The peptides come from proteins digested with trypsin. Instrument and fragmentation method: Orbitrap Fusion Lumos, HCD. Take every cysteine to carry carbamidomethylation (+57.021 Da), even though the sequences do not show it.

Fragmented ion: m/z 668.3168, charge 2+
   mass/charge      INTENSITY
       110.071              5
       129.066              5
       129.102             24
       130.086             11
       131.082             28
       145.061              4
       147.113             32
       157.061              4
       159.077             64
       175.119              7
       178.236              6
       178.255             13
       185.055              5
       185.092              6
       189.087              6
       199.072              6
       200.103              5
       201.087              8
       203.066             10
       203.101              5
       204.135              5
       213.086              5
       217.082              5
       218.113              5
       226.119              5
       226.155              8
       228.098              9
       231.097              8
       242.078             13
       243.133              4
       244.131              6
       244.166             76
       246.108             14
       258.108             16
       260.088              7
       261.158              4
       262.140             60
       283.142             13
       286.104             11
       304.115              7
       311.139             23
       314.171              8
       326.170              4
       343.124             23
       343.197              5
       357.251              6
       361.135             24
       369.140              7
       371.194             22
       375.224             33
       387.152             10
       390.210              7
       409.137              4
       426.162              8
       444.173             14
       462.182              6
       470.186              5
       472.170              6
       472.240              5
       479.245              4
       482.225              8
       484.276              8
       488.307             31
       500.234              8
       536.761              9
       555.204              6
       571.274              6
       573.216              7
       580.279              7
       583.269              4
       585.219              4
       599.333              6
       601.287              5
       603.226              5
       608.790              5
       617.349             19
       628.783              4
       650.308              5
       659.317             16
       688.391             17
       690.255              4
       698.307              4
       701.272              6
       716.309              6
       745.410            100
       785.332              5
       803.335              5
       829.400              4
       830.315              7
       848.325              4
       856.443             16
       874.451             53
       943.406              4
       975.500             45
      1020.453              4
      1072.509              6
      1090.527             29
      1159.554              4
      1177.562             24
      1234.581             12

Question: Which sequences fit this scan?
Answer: {"TGSDTEGAELIDK": "near certain"}

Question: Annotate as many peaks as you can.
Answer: 129.066: GA internal, 129.102: y1-H2O, 130.086: y1-NH3, 131.082: a2, 145.061: GS internal, 147.113: y1, 159.077: b2, 185.055: SD-H2O internal, 189.087: DT-CO internal, 199.072: DT-H2O internal, 201.087: AE internal, 203.066: SD internal, 203.101: TE-CO internal, 213.086: TE-H2O internal, 217.082: DT internal, 218.113: a3, 228.098: b3-H2O, 231.097: TE internal, 242.078: GSD-H2O internal, 243.133: EL internal, 244.131: y2-H2O, 246.108: b3, 258.108: EGA internal, 260.088: GSD internal, 262.140: y2, 286.104: SDT-H2O internal, 304.115: SDT internal, 314.171: AEL internal, 343.124: b4-H2O, 361.135: b4, 371.194: GAEL internal, 375.224: y3, 387.152: EGAE internal, 444.173: b5-H2O, 462.182: b5, 479.245: y9-H2O++, 488.307: y4, 536.761: y10-H2O++, 573.216: b6-H2O, 580.279: y11-H2O++, 608.790: y12-H2O++, 617.349: y5, 659.317: precursor-H2O++, 688.391: y6, 701.272: b8-H2O, 745.410: y7, 830.315: b9-H2O, 848.325: b9, 856.443: y8-H2O, 874.451: y8, 943.406: b10-H2O, 975.500: y9, 1072.509: y10-H2O, 1090.527: y10, 1159.554: y11-H2O, 1177.562: y11, 1234.581: y12

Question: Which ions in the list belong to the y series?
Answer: y1, y2, y3, y4, y5, y6, y7, y8, y9, y10, y11 and y12.

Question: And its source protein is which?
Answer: Ornithine carbamoyltransferase (Moth_1996, Q2RGZ7), residues 250 to 262.